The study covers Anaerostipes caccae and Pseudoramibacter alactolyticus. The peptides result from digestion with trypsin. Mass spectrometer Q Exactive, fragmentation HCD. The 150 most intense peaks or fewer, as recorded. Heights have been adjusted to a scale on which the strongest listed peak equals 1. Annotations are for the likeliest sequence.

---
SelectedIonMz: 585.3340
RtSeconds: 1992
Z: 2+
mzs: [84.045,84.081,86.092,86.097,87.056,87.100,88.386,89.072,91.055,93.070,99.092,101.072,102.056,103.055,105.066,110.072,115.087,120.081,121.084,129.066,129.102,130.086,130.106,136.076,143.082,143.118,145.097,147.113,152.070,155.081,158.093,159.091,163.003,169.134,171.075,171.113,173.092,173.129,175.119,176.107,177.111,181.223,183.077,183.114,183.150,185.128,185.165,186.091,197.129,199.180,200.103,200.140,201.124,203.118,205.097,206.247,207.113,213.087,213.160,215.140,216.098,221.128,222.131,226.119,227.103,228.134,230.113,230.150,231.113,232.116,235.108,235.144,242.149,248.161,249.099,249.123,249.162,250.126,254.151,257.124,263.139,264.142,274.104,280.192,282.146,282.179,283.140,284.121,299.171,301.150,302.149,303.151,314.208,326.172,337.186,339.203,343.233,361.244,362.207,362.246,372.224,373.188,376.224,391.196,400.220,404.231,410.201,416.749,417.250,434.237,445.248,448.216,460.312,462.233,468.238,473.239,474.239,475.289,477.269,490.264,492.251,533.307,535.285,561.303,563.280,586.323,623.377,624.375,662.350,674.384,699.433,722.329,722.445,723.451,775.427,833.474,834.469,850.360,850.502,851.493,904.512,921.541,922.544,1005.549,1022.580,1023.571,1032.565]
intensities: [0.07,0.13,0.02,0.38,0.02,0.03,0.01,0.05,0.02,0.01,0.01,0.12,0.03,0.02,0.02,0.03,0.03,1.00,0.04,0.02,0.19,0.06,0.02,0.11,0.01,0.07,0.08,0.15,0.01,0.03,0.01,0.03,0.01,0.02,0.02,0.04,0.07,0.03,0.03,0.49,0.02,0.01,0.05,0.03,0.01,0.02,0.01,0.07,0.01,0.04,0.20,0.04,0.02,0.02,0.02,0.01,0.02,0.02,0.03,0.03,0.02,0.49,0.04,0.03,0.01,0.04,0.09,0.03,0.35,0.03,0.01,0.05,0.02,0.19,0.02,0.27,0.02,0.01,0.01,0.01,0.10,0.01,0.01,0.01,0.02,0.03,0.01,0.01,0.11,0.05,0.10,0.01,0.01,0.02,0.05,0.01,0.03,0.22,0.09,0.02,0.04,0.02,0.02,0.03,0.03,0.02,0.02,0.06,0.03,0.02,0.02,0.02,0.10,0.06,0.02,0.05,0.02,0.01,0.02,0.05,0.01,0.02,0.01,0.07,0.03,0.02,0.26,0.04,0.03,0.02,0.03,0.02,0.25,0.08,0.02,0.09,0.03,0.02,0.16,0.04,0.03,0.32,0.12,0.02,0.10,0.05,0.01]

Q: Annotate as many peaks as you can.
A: 147.113 [y1 +K], 248.161 [y2 +T], 361.244 [y3 +L], 460.312 [y4 +V], 623.377 [y5 +Y], 722.445 [y6 +V], 850.502 [y7 +Q], 921.541 [y8 +A], 1022.580 [y9 +T], 249.123 [b2 +FT], 448.216 [b4 +AQ], 129.102 [y1-H2O], 130.086 [y1-NH3], 230.150 [y2-H2O], 343.233 [y3-H2O], 833.474 [y7-NH3], 416.749 [y7-H2O++], 904.512 [y8-NH3], 231.113 [b2-H2O], 302.149 [b3-H2O], 1005.549 [b9-H2O], 221.128 [a2], 145.097 [int(TA-CO)], 155.081 [int(TA-H2O)], 173.092 [int(TA)], 185.165 [int(VL-CO)], 197.129 [int(LT-H2O)], 200.103 [int(AQ)], 200.140 [int(QV-CO)], 213.160 [int(VL)], 215.140 [int(LT)], 228.134 [int(QV)], 235.144 [int(VY-CO)], 263.139 [int(VY)], 283.140 [int(TAQ-H2O)], 299.171 [int(AQV)], 301.150 [int(TAQ)], 314.208 [int(VLT)], 362.207 [int(VYV)], 376.224 [int(YVL)], 391.196 [int(QVY)], 400.220 [int(TAQV)], 462.233 [int(AQVY)], 475.289 [int(VYVL)], 477.269 [int(YVLT)], 490.264 [int(QVYV)], 84.045 [Q-NH3 immonium], 84.081 [K-NH3 immonium], 86.097 [L/I immonium], 101.072 [Q immonium], 120.081 [F immonium], 136.076 [Y immonium], 87.100 [L/I immonium M+1], 121.084 [F immonium M+1], 130.106 [y1-H2O M+1], 222.131 [a2 M+1], 232.116 [b2-H2O M+1], 249.162 [y2 M+1], 250.126 [b2 M+1], 264.142 [int(VY) M+1], 303.151 [b3-H2O M+1], 362.246 [y3 M+1], 417.250 [y7-H2O++ M+1], 624.375 [y5 M+1], 723.451 [y6 M+1], 922.544 [y8 M+1]

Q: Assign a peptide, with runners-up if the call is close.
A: FTAQVYVLTK
P(correct): 0.99